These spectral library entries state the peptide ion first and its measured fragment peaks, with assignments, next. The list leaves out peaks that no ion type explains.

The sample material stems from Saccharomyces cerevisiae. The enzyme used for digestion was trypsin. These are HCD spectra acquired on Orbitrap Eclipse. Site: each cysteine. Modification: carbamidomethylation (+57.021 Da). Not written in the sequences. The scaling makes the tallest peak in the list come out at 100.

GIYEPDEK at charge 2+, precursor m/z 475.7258
780.341 = 44 "y6" | 617.281 = 7 "y5" | 599.271 = 14 "y5-H2O" | 488.234 = 100 "y4" | 470.224 = 7 "y4-H2O" | 391.177 = 9 "y3"
342.127 = 9 "int. EPD" | 293.113 = 11 "int. YE" | 276.155 = 28 "y2" | 265.118 = 18 "int. YE-CO" | 258.144 = 22 "y2-H2O" | 213.087 = 6 "int. PD"
171.112 = 8 "b2"
Confidence in the match: confident

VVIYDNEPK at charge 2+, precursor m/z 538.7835
977.491 = 11 "y8" | 878.424 = 100 "y7" | 861.400 = 4 "y7-NH3" | 860.414 = 2 "y7-H2O" | 765.340 = 61 "y6" | 748.314 = 2 "y6-NH3"
602.277 = 20 "y5" | 585.250 = 2 "y5-NH3" | 522.183 = 5 "int. YDNE" | 506.226 = 1 "int. IYDN" | 487.251 = 11 "y4" | 470.226 = 1 "y4-NH3"
439.716 = 3 "y7++" | 393.138 = 1 "int. YDN" | 392.184 = 1 "int. IYD" | 373.207 = 1 "y3" | 359.119 = 2 "int. DNE" | 355.197 = 3 "y3-H2O"
312.228 = 4 "b3" | 277.154 = 2 "int. IY" | 249.159 = 6 "int. IY-CO" | 244.165 = 21 "y2" | 244.092 = 2 "int. NE" | 226.155 = 3 "y2-H2O"
213.159 = 2 "int. VI" | 199.144 = 37 "b2" | 185.164 = 4 "int. VI-CO" | 171.149 = 62 "a2"
Confidence in the match: confident